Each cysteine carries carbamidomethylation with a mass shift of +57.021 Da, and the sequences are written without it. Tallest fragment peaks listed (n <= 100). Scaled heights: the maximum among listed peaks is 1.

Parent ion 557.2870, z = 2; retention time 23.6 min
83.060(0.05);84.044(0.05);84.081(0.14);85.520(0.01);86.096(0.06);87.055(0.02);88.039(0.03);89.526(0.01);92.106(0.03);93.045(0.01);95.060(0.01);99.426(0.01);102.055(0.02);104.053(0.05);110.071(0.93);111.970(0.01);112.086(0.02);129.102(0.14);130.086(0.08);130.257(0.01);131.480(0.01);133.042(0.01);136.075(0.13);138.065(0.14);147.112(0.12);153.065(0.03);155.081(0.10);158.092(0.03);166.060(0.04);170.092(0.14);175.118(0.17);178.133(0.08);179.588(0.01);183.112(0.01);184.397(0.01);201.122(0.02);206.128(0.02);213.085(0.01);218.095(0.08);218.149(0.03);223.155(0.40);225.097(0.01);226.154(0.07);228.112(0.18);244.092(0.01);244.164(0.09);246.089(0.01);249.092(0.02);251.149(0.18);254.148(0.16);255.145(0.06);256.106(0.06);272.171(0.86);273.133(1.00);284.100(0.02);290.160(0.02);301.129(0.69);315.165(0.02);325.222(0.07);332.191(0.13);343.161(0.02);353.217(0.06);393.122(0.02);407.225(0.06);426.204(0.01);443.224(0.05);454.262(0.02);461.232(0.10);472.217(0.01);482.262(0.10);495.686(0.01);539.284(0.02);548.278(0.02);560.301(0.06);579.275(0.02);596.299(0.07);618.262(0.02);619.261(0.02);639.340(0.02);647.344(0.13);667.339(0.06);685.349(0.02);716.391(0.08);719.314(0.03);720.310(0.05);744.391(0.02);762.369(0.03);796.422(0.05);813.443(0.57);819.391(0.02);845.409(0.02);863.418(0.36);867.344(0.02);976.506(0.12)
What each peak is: 147.112 is y1 +K, 218.149 is y2 +A, 332.191 is y3 +N, 461.232 is y4 +E, 560.301 is y5 +V, 716.391 is y7 +GV, 813.443 is y8 +P, 407.225 is y8(2+), 976.506 is y9 +Y, 301.129 is b2 +HY, 129.102 is y1-H2O, 130.086 is y1-NH3, 201.122 is y2-NH3, 315.165 is y3-NH3, 443.224 is y4-H2O, 796.422 is y8-NH3, 273.133 is a2, 548.278 is p-H2O(2+), 155.081 is internal PG, 244.092 is internal EN, 254.148 is internal PGV, 343.161 is internal VEN, 353.217 is internal PGVV, 482.262 is internal PGVVE, 596.299 is internal PGVVEN, 84.044 is imm. E-H2O, 84.081 is imm. K-NH3, 87.055 is imm. N, 102.055 is imm. E, 110.071 is imm. H, 136.075 is imm. Y
Likeliest peptide: HYPGVVENAK
Posterior probability: 99%
Modified residues: none
Molecular formula: C50H76N14O15
Measured neutral mass: 1112.559 Da

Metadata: The biological material was derived from Mytilus edulis. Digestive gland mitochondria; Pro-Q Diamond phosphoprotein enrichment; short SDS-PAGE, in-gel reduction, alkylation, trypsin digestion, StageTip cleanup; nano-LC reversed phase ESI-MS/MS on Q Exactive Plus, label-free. Sample details: material: digestive gland mitochondria; extract: phosphoprotein enrichment; treatment: normoxic control. Peptides were produced with trypsin as the protease.